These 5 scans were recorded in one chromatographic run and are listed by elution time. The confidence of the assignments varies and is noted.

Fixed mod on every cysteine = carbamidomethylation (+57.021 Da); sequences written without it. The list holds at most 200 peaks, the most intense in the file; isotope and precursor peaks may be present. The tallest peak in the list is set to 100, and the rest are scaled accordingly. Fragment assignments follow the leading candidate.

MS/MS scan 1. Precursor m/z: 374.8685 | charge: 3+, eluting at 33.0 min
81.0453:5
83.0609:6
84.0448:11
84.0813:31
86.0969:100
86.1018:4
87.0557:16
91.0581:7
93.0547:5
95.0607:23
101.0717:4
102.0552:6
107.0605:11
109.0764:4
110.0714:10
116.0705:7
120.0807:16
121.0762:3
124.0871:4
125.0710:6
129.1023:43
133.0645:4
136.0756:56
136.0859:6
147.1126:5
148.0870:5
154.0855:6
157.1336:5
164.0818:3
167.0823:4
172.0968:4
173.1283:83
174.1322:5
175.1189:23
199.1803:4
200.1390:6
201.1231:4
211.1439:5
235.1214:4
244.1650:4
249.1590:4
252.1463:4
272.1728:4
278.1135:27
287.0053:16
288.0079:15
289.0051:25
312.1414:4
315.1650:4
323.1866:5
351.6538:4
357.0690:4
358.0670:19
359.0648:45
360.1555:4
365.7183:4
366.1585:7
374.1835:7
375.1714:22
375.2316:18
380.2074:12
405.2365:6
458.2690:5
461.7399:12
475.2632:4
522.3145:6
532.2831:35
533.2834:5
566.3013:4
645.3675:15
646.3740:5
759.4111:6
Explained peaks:
86.0969 → Imm-L/I
173.1283 → a2
136.0756 → Imm-Y
532.2831 → y5
84.0813 → Imm-K-NH3
278.1135 → internal-YN
175.1189 → y1
87.0557 → Imm-N
645.3675 → y6
461.7399 → y8++
380.2074 → y7++
759.4111 → y7
533.2834 → y5 M+1
646.3740 → y6 M+1
174.1322 → a2 M+1
323.1866 → y6++
201.1231 → b2
475.2632 → y4
Likeliest peptide: SLYNLGGS(+27.99)KR
Reliability: 85%
Runners-up: none found
Formula: C48H79N15O16; Precursor error: +0.7 ppm; Intensity explained: 49%; Bonds covered: 6 of 9

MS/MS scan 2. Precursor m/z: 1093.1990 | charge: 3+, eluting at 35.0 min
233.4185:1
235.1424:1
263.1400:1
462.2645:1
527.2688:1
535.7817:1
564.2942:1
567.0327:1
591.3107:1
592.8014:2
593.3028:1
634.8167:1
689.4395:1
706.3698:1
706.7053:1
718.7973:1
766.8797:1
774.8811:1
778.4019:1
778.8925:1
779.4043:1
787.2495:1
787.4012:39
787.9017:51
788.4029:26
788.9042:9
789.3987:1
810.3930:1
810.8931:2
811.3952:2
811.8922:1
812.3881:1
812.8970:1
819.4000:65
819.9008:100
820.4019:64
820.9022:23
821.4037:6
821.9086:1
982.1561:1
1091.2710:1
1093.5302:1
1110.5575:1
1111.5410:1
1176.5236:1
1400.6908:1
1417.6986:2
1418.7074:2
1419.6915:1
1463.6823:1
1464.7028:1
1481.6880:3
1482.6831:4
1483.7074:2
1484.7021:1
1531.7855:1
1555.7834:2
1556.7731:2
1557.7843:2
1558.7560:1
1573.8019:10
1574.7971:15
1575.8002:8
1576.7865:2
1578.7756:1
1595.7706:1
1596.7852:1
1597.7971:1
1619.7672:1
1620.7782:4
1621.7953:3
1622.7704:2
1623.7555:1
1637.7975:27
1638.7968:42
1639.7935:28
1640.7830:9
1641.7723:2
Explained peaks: nothing assigned
Likeliest peptide: unassigned

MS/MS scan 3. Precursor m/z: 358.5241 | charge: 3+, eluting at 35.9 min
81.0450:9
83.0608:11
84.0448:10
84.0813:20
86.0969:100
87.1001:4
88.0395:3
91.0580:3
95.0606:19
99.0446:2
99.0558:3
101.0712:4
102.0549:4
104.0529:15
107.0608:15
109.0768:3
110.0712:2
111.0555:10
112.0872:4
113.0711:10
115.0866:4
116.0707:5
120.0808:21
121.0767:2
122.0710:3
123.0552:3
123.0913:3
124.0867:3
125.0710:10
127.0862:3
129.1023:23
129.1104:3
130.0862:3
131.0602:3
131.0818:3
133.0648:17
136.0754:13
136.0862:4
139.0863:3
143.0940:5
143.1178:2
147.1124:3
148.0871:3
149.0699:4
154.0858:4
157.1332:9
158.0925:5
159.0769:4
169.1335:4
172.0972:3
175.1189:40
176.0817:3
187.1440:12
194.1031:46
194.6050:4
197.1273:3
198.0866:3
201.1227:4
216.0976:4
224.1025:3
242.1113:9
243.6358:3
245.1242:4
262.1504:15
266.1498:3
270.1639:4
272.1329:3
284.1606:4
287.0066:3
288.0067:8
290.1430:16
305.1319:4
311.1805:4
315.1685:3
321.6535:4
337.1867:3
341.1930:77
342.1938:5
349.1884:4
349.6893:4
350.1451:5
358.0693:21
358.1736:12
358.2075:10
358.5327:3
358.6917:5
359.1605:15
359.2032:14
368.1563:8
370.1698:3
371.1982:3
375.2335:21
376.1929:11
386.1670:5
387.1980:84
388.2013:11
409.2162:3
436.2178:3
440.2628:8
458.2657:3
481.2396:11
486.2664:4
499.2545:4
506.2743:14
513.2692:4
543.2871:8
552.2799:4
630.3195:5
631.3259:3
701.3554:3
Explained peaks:
86.0969 → Imm-L/I
387.1980 → y3
194.1031 → y3++
175.1189 → y1
290.1430 → y2
388.2013 → y3 M+1
242.1113 → b3-H2O
543.2871 → y5
158.0925 → y1-NH3
630.3195 → y6
486.2664 → y4
112.0872 → Imm-R-NH3
87.1001 → Imm-L/I M+1
194.6050 → y3++ M+1
513.2692 → b6-H2O
216.0976 → internal-ASG
159.0769 → b2
272.1329 → y2-H2O
131.0818 → a2
701.3554 → y7
315.1685 → internal-ASGV
243.6358 → y4++
370.1698 → y3-NH3
631.3259 → y6 M+1
198.0866 → internal-ASG-H2O
Likeliest peptide: ASTLASGVPS(+27.99)R
Reliability: 75%
Runners-up: none found

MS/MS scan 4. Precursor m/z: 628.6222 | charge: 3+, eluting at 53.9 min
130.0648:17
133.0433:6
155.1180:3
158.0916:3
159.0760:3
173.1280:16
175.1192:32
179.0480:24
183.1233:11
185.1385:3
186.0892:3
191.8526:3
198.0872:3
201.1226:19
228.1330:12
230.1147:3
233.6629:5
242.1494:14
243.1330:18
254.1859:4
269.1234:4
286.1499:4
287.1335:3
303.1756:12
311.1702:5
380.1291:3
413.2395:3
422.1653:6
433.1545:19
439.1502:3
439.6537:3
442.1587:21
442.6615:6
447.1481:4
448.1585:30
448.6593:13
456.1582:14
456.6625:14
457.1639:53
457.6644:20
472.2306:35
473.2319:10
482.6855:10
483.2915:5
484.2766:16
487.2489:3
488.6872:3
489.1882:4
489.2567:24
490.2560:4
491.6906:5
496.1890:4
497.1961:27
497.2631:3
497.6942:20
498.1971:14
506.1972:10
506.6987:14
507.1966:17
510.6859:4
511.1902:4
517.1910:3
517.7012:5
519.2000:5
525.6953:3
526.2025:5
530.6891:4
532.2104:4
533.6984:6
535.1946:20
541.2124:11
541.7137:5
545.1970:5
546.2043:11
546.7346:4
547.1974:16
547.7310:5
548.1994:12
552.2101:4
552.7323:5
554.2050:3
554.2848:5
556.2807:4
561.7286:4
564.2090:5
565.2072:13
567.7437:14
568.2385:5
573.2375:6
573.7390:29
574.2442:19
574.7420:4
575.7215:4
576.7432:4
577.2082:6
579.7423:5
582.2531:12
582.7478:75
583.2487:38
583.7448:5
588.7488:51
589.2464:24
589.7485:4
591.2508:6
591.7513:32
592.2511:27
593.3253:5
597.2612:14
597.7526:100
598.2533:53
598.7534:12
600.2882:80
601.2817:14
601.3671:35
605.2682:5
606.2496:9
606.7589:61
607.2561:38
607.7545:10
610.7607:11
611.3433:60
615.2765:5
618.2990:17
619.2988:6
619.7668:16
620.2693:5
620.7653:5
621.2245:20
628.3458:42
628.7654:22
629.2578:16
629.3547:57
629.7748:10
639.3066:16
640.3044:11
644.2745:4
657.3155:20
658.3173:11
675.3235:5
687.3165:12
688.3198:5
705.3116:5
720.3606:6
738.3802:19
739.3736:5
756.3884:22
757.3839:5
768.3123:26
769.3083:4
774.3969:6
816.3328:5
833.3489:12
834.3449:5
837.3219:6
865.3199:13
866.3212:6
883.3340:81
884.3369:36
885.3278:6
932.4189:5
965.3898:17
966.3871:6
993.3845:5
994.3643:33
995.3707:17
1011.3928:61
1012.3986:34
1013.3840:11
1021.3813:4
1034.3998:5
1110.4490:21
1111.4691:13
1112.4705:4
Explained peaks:
883.3340 → y7
1011.3928 → y8
884.3369 → y7 M+1
1012.3986 → y8 M+1
994.3643 → y8-NH3
497.1961 → y8-H2O++
768.3123 → y6
179.0480 → y1
756.3884 → b8-H2O
657.3155 → b7-H2O
497.6942 → y8-H2O++ M+1
201.1226 → b2
995.3707 → y8-NH3 M+1
507.1966 → y4
173.1280 → a2
498.1971 → y8-H2O++ M+2
865.3199 → y7-H2O
658.3173 → b7-H2O M+1
506.1972 → y8++
866.3212 → y7-H2O M+1
774.3969 → b8
133.0433 → Imm-C(cam)
993.3845 → y8-H2O
675.3235 → b7
605.2682 → y10++
311.1702 → b3-H2O
489.1882 → y4-H2O
269.1234 → internal-TQG-H2O
287.1335 → internal-TQG
487.2489 → b5
Likeliest peptide: VTQGTTSVVQS(+27.99)FNRGDC
Reliability: 90%
Runners-up: none found
Formula: C76H122N24O30S; Precursor error: -1.7 ppm; Intensity explained: 22%; Bonds covered: 9 of 16

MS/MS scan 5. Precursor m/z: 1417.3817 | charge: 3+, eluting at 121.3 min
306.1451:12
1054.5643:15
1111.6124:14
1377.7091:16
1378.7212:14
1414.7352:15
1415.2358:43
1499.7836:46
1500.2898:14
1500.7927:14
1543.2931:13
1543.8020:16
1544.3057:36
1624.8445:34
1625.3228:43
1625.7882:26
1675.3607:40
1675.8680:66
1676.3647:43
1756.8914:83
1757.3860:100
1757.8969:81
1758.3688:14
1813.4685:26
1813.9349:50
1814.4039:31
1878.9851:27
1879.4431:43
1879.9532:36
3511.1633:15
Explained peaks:
1813.9349 → y30++
1625.3228 → y27++
1879.4431 → y31++
1415.2358 → y23++
1879.9532 → y31++ M+1
306.1451 → b3
Likeliest peptide: YAAWMIYTYSGLFCVTVNPYKWLPVYKPEVVTAYR with an M+1 precursor
Reliability: 60%
Runners-up: none found

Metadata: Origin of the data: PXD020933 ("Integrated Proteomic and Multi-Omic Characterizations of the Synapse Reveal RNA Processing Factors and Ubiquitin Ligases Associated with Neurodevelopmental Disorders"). The study's record names Homo sapiens and Mus musculus. Recorded for this sample: material: cortex; genotype: wild type; treatment: control IgG immunoprecipitation; time: adult; extract: immunoprecipitate. Proteins were subjected to digestion with trypsin. Fragment spectra were generated by HCD and measured on Q Exactive.